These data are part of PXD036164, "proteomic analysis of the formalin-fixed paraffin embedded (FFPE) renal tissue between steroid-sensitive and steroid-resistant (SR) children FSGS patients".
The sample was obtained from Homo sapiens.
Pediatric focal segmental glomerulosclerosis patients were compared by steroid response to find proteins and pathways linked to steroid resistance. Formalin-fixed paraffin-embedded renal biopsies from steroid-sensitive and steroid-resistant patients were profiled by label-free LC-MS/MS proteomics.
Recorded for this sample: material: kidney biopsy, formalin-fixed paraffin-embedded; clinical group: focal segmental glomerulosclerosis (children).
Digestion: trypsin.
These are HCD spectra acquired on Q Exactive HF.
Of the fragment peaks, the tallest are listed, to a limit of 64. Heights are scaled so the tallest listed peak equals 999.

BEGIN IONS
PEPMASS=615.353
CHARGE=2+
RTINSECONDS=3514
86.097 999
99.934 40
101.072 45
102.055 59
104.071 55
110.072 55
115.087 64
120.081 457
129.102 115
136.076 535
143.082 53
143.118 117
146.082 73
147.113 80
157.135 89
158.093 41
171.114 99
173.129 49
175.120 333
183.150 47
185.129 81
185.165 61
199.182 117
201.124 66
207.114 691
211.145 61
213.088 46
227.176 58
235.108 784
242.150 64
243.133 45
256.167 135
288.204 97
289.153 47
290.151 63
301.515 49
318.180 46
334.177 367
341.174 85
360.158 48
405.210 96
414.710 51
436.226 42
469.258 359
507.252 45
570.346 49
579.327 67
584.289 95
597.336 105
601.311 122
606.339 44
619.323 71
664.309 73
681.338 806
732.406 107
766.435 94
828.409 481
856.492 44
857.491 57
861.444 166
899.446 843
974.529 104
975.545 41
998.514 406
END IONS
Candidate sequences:
  AALLELW(+15.99)ELR: leaning
Ions assigned: {"y1 +R": 175.120, "y2 +L": 288.204, "y4 +W(+15.99)E": 619.323, "y5 +L": 732.406, "y6 +E": 861.444, "y7 +L": 974.529, "b2 +AA": 143.082, "b3 +L": 256.167, "y1-NH3": 158.093, "y4-H2O": 601.311, "a2": 115.087, "precursor-H2O(2+)": 606.339, "imm(L/I)": 86.097, "imm(E)": 102.055}